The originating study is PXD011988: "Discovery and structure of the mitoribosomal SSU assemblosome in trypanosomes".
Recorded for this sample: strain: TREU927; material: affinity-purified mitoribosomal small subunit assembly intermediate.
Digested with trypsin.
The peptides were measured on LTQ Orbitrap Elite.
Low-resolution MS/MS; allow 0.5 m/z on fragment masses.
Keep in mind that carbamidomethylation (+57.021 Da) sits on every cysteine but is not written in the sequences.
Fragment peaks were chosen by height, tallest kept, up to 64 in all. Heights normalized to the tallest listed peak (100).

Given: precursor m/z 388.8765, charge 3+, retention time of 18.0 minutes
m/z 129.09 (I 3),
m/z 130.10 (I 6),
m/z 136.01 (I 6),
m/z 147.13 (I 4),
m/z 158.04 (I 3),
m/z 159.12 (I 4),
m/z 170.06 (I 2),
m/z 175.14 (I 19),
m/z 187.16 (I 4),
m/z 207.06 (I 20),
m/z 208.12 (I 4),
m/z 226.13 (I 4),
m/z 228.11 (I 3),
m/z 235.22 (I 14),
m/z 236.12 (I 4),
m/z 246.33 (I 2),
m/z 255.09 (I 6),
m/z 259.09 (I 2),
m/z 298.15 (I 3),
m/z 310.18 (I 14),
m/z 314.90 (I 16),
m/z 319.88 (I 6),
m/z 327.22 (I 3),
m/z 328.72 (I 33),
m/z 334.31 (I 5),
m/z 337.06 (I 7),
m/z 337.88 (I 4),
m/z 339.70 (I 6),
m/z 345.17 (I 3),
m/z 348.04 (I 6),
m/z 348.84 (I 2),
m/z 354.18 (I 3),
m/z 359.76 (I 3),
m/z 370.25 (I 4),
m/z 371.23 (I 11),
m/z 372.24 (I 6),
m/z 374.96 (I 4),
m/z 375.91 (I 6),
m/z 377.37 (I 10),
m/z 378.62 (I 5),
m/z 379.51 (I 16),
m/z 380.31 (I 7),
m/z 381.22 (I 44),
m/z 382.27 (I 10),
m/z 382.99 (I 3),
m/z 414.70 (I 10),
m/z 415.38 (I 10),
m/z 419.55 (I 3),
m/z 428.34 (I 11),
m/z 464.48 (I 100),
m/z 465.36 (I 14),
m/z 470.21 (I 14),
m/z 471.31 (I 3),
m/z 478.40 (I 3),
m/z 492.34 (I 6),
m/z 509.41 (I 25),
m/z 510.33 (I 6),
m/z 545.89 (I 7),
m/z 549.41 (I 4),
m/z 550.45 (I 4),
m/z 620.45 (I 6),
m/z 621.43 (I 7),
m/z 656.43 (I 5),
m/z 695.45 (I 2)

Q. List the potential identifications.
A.
1) ARLEWQAYK | 0.99

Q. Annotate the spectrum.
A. 381.22: y3+, 328.72: b5++, 509.41: y4+, 310.18: y2+, 470.21: b4+, 428.34: b7++, 382.27: y3+ M+1, 510.33: y4+ M+1, 136.01: imm Y, 656.43: b5+, 159.12: imm W, 147.13: y1+, 471.31: b4+ M+1, 228.11: b2+, 695.45: y5+

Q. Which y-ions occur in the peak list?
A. y1, y2, y3, y4 and y5.

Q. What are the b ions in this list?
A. b2, b4, b5 and b7.

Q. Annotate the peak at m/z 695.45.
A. Ion y5+ is the peak at m/z 695.45: the last 5 residues (WQAYK), charge 1+.